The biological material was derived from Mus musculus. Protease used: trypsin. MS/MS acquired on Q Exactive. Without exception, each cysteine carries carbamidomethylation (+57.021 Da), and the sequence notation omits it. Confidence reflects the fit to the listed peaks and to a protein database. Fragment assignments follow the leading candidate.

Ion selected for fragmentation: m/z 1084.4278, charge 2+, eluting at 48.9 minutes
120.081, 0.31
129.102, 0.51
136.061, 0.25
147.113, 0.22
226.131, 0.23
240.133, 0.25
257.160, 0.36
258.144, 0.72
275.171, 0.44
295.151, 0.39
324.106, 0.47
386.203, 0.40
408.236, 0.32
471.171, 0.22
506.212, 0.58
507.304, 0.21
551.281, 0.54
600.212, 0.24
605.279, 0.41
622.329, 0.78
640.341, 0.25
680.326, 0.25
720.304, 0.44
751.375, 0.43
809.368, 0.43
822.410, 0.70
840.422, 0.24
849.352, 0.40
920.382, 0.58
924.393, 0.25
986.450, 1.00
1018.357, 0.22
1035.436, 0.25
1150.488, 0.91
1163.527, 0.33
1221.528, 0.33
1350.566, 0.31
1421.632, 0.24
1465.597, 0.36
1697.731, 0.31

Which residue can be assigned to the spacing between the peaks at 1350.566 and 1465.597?
The residue mass of aspartate (D) is 115.027, which matches the gap of 115.031.

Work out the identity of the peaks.
147.113: y1 +K, 275.171: y2 +Q, 551.281: y4 +FE, 680.326: y5 +E, 809.368: y6 +E, 924.393: y7 +D, 1150.488: y9 +PE, 1221.528: y10 +A, 1350.566: y11 +E, 1465.597: y12 +D, 324.106: b2 +RS[+79.9663], 1018.357: b8, 129.102: y1-18, 257.160: y2-18, 258.144: y2-17, 386.203: y3-18, 226.131: b2-98, 506.212: b4-98, 605.279: b5-98, 720.304: b6-98, 849.352: b7-98, 920.382: b8-98, 1035.436: prec-98^2, 471.171: int. PEDE, 600.212: int. PEDEE, 120.081: imm F

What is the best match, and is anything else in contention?
  RS[+79.9663]S[+79.9663]LVDEAPEDEEFEQK, confident, 99%